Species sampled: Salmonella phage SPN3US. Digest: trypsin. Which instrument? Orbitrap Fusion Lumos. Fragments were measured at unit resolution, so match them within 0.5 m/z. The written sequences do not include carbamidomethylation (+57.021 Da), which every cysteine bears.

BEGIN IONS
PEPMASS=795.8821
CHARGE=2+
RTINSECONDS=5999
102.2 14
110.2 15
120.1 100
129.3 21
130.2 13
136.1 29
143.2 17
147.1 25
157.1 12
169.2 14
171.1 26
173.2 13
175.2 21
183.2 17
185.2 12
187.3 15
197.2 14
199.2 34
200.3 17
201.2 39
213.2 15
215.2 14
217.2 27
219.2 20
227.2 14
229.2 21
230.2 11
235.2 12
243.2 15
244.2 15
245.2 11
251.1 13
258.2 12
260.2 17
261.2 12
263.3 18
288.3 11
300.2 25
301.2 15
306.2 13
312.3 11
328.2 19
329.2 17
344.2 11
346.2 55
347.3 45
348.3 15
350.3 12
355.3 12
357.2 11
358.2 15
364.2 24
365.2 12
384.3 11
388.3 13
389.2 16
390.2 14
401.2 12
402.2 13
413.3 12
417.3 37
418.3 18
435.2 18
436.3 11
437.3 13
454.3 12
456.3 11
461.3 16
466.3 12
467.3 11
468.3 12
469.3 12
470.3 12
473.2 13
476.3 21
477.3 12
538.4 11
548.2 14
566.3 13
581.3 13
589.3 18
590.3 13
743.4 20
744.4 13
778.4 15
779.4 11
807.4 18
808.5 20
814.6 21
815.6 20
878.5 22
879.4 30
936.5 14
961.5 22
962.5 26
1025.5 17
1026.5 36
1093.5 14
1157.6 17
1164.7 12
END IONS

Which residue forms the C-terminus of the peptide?
Lysine, written K.

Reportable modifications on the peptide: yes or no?
Yes (oxidation on M9).

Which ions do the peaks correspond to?
y1 +K = 147.1, y2 +L = 260.2, y3 +S = 347.3, y4 +E = 476.3, y5 +L = 589.3, y7 +AM(ox) = 807.4, y8 +A = 878.5, y9 +F = 1025.5, b2 +ES = 217.2, b3 +F = 364.2, b4 +A = 435.2, b5 +M = 566.3, y2-NH3 = 243.2, b2-H2O = 199.2, b3-H2O = 346.2, b4-H2O = 417.3, b5-H2O = 548.2, a1 = 102.2, F immonium = 120.1

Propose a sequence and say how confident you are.
ESFAMFAAM(ox)LESLK (0.99)

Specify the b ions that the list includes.
b2, b3, b4 and b5.

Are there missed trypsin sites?
No site was missed.

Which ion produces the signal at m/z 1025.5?
The annotation at m/z 1025.5 is y9, which stands for the last 9 residues (FAAMLESLK), charge 1+.

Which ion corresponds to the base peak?
It is F immonium at m/z 120.1: the immonium ion of phenylalanine.